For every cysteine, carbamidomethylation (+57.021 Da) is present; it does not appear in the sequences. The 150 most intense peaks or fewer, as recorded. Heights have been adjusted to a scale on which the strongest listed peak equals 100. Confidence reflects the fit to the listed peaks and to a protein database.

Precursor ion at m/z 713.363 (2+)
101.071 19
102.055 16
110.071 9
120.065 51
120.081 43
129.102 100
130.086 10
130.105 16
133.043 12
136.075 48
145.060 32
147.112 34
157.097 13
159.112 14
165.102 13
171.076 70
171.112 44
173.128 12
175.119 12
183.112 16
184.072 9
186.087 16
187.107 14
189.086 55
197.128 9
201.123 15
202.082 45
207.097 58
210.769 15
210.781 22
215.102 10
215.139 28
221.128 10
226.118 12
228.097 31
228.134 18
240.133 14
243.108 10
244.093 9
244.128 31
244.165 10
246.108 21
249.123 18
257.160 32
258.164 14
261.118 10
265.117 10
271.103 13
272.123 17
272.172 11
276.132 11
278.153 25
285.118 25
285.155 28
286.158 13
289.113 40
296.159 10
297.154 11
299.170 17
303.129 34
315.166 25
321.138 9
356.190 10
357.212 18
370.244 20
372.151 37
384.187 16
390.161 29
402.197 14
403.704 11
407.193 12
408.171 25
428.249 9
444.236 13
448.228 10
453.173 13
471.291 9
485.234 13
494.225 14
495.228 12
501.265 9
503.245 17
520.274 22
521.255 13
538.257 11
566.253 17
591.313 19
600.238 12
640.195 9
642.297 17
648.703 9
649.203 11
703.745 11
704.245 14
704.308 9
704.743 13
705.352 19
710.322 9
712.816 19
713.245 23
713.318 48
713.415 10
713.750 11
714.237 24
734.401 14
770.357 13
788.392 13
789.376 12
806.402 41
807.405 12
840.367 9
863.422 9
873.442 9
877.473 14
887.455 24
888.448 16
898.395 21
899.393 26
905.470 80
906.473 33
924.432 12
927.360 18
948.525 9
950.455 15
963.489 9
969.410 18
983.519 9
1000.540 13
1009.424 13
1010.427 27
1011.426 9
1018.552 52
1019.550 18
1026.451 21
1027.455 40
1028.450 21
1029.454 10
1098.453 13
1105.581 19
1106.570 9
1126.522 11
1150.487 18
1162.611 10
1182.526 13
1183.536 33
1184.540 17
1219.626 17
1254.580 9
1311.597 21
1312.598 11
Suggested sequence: KDLYANTVLSGGST (prob. 0.99)
Theoretical neutral mass: 1424.7147 Da; Intensity explained: 35%; Bonds covered: 12 of 13; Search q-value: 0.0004; Peptide ends: one end was not made by the enzyme; Residues whose order the peaks leave open: K1-D2
Ions assigned: y1-H2O (102.055); y1 (120.065); immonium Y (136.075); internal-SGG-H2O (184.072); y2-H2O (189.086); internal-SGG (202.082); y2 (207.097); b2-H2O (226.118); b2 (244.128); y3-H2O (246.108); internal-SGGS (289.113); internal-NTV-H2O (297.154); y4-H2O (303.129); internal-NTV (315.166); y4 (321.138); b3 (357.212); y5-H2O (390.161); b7^2 (403.704); y5 (408.171); internal-NTVL (428.249); b8-H2O^2 (444.236); b9-NH3^2 (501.265); b4-NH3 (503.245); b4 (520.274); y6 (521.255); b5 (591.313); b6 (705.352); b7-H2O (788.392); b7-NH3 (789.376); b7 (806.402); b7 iso1 (807.405); a8 (877.473); b8-H2O (887.455); b8 (905.470); b8 iso1 (906.473); b9-H2O (1000.540); b9 (1018.552); b9 iso1 (1019.550); b10 (1105.581); b11 (1162.611); b12 (1219.626)

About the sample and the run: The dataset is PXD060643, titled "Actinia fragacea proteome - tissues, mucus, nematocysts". The sample is from Actinia fragacea. Conditions of this sample: material: nematocysts; extract: SDT buffer protein extract, trypsin digest. Protease for the digest: trypsin. Instrument | Q Exactive HF.